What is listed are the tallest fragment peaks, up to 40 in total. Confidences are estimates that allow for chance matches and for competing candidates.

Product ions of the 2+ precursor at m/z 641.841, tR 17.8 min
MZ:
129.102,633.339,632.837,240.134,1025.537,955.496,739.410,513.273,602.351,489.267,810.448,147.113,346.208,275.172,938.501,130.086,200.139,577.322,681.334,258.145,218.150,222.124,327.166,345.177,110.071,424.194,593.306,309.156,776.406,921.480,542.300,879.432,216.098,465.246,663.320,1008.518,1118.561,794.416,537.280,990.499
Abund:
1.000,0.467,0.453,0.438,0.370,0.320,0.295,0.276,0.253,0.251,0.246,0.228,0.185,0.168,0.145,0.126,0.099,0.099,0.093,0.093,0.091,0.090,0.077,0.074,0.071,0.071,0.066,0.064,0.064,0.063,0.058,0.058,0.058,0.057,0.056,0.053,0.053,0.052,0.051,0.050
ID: EKSQAHIE(+14.02)AGAK - high
Chemical formula: C54H91N17O19 | Calculated monoisotopic mass: 1281.6677 Da | Share of listed intensity explained: 90% | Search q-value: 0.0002 | Order not shown by the fragments: none
Peak assignments: 129.102 is y1-H2O, 633.339 is prec-H2O++ M+1, 632.837 is prec-H2O++, 240.134 is b2-H2O, 1025.537 is y10, 739.410 is y7, 513.273 is y10++, 602.351 is y6, 489.267 is y5, 810.448 is y8, 147.113 is y1, 346.208 is y4, 275.172 is y3, 938.501 is y9, 130.086 is y1-NH3, 200.139 is y2-H2O, 577.322 is y11++, 681.334 is b6, 258.145 is b2, 218.150 is y2, 327.166 is b3-H2O, 345.177 is b3, 110.071 is imm(H), 424.194 is int(SQAH), 776.406 is b7-H2O, 921.480 is y9-NH3, 216.098 is int(SQ), 465.246 is int(AHIE(+14.02)), 663.320 is b6-H2O, 1008.518 is b9, 1118.561 is b11-H2O, 794.416 is b7, 990.499 is b9-H2O

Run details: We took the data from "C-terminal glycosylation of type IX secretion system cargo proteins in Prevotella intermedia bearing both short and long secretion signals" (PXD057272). Sample organism: Prevotella intermedia ATCC 25611 = DSM 20706. Experimental condition: strain: ATCC 25611; medium: brain-heart infusion and tryptic soy broth with hemin, vitamin K and cysteine; time: 24 h growth. For digestion, trypsin was used. Tandem mass spectra were obtained on Orbitrap Fusion Lumos.